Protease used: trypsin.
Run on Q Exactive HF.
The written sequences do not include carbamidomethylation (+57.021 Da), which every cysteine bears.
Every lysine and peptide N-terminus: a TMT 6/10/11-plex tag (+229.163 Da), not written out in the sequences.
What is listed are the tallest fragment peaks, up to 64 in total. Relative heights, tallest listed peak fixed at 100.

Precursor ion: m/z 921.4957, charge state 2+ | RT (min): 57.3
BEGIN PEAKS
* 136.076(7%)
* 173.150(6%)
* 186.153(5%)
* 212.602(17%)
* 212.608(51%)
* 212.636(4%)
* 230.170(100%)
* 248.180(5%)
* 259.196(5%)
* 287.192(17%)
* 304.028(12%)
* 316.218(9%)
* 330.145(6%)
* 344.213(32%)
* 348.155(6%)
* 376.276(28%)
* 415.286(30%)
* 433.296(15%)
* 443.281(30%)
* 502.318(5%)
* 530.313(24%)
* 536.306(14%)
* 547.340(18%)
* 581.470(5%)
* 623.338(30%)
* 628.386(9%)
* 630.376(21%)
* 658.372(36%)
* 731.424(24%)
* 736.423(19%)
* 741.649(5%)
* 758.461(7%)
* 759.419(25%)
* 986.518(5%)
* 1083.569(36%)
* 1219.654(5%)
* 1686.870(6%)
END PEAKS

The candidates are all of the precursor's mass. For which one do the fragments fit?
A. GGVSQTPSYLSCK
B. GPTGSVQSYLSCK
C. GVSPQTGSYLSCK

Which one? A, GGVSQTPSYLSCK. In terms of matched b and y ions, the counts are 13 for A, 7 for B and 7 for C.

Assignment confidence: 99%
Peak assignments: 376.276 y1, 536.306 y2, 623.338 y3, 736.423 y4, 986.518 y6, 1083.569 y7, 287.192 b1, 344.213 b2, 443.281 b3, 530.313 b4, 658.372 b5, 759.419 b6, 1219.654 b10, 259.196 a1, 316.218 a2, 415.286 a3, 502.318 a4, 630.376 a5, 731.424 a6, 330.145 internal PSY-H2O, 348.155 internal PSY, 136.076 Imm-Y, 230.170 cleaved tag